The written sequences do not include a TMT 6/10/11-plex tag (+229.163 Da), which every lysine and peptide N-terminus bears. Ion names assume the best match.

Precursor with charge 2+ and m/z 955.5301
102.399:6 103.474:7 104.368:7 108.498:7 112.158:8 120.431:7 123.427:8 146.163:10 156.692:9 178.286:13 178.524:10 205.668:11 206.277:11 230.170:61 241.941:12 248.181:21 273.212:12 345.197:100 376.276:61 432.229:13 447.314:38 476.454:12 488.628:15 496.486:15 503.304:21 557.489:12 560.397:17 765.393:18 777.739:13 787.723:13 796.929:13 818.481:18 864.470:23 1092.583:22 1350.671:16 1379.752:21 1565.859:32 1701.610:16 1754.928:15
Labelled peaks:
230.170 → tag ion
345.197 → b1
376.276 → y1
432.229 → b2
447.314 → y2
503.304 → a3
560.397 → y3
765.393 → b5
818.481 → y5
864.470 → b6
1092.583 → b8
1350.671 → b10
1379.752 → y10
1565.859 → y12
Interpretation: N(deam)SVFSVLDEEIAK (0.99)
Monoisotopic mass: 1909.0450 Da; Intensity explained: 62%; Bonds covered: 9 of 12; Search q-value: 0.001; From protein: Actin cross-linking family 7 (MACF1, A0A8C0TGK1); Location: 1361-1373; Protein's organism: Canis lupus; Measured neutral mass: 1909.046 Da; Order not fixed by the main ion series: F4-S5, L7-D8

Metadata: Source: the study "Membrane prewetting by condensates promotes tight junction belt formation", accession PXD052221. The biological source of the sample is Canis lupus familiaris. Recorded for this sample: strain: MDCK-II. Digestion protease: trypsin. Instrument: Orbitrap Fusion Lumos.